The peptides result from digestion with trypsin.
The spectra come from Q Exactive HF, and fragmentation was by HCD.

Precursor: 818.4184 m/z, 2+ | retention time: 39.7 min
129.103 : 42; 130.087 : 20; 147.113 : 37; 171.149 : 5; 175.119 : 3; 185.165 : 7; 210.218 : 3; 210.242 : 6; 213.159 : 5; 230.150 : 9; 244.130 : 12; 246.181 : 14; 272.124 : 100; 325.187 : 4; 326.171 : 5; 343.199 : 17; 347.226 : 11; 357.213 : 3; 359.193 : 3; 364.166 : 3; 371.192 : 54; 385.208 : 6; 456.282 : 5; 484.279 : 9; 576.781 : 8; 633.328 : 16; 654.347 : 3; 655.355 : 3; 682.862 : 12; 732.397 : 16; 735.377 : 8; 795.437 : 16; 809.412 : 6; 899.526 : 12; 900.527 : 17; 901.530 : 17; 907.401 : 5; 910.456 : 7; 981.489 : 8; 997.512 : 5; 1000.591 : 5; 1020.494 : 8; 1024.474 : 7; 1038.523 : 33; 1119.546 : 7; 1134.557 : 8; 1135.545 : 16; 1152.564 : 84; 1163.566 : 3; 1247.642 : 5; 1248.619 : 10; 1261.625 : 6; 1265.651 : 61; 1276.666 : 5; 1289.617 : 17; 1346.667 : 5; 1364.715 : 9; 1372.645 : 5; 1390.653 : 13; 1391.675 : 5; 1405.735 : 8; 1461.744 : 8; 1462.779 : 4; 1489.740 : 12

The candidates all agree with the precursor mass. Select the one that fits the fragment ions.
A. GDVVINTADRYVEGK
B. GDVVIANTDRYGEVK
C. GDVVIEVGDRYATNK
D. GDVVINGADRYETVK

Choice D (GDVVINGADRYETVK).

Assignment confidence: 99%
Labelled peaks:
| m/z | ion |
|---|---|
| 129.10 | y1-H2O |
| 130.09 | y1-NH3 |
| 147.11 | y1 |
| 185.17 | int. VI-CO |
| 213.16 | int. VI |
| 244.13 | a3 |
| 246.18 | y2 |
| 272.12 | b3 |
| 343.20 | a4 |
| 347.23 | y3 |
| 371.19 | b4 |
| 456.28 | a5 |
| 484.28 | b5 |
| 576.78 | y10++ |
| 633.33 | y11++ |
| 682.86 | y12++ |
| 732.40 | y13++ |
| 795.44 | y6 |
| 809.41 | precursor-H2O++ |
| 910.46 | y7 |
| 981.49 | y8 |
| 997.51 | b10 |
| 1038.52 | y9 |
| 1134.56 | y10-H2O |
| 1135.55 | y10-NH3 |
| 1152.56 | y10 |
| 1247.64 | y11-H2O |
| 1248.62 | y11-NH3 |
| 1261.63 | a12 |
| 1265.65 | y11 |
| 1289.62 | b12 |
| 1364.72 | y12 |
| 1372.65 | b13-H2O |
| 1390.65 | b13 |
| 1489.74 | b14 |